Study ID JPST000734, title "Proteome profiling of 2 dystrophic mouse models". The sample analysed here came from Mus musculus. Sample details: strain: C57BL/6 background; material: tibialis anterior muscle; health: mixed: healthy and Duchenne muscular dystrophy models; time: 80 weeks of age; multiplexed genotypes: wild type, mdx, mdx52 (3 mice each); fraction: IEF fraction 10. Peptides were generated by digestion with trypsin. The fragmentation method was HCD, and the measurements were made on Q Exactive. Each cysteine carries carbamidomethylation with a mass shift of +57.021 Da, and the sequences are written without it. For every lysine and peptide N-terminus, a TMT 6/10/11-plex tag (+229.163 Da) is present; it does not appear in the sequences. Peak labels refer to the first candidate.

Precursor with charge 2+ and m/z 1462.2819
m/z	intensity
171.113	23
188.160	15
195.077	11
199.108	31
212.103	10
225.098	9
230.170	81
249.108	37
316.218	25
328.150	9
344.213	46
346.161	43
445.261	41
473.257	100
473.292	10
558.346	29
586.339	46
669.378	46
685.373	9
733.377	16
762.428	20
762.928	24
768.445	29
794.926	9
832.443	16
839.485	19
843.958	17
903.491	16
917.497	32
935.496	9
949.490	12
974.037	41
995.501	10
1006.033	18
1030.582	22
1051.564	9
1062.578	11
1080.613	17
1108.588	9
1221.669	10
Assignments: 171.11 is internal VA; 199.11 is internal PT; 212.10 is internal NP; 230.17 is tag ion; 249.11 is y2; 316.22 is a1; 328.15 is y3-H2O; 344.21 is b1; 346.16 is y3; 445.26 is a2; 473.26 is b2; 473.29 is internal DK; 558.35 is a3; 586.34 is b3; 669.38 is b4-CH4SO; 685.37 is internal PDKD; 733.38 is b4; 768.45 is b5-CH4SO; 832.44 is b5; 839.49 is b6-CH4SO; 949.49 is b12^2; 995.50 is internal PDKDYF; 1006.03 is b13^2; 1051.56 is b8-CH4SO; 1062.58 is b14^2
Assignment: NEIM(+15.99)VAPDKDYFLIVIQNPTE
Confidence: 99%
Molecular formula: C127[13C]8H213N27[15N]2O40S
Calculated monoisotopic mass: 2922.5454 Da
Mass error: +1.3 ppm
Share of listed intensity explained: 74%
Cleavages seen: 10 of 20
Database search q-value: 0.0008
Taxon: Mus musculus
Precursor neutral mass: 2922.549 Da
Residues the ladder does not order: A6-F12, V15-N18, T20-E21